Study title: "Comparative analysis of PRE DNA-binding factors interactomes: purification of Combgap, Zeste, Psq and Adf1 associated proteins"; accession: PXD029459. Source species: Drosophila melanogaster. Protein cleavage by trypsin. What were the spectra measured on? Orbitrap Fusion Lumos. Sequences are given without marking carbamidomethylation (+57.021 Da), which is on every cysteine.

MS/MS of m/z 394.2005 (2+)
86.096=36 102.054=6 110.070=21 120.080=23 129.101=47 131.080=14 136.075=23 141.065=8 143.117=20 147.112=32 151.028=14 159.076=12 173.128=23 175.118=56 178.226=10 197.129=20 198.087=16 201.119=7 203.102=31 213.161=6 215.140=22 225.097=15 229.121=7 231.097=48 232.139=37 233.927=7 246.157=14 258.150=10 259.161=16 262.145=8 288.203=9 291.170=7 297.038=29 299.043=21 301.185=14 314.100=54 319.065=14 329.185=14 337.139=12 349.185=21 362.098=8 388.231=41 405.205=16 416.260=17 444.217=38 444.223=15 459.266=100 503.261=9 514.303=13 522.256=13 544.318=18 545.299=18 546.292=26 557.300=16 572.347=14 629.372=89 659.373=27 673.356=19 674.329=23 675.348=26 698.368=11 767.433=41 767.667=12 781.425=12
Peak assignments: [(175.118, "y1"), (232.139, "y2"), (444.223, "y4"), (557.300, "y5"), (231.097, "b2"), (203.102, "a2"), (86.096, "imm. L/I"), (102.054, "imm. E")]
Proposed sequence: TEIPDGR [strong, 90%]
Modified residues: none | Error: -0.9 ppm | Matched intensity: 17% | Bonds covered: 4 of 6 | Species: Drosophila melanogaster | Order not shown by the fragments: T1-E2, P4-D5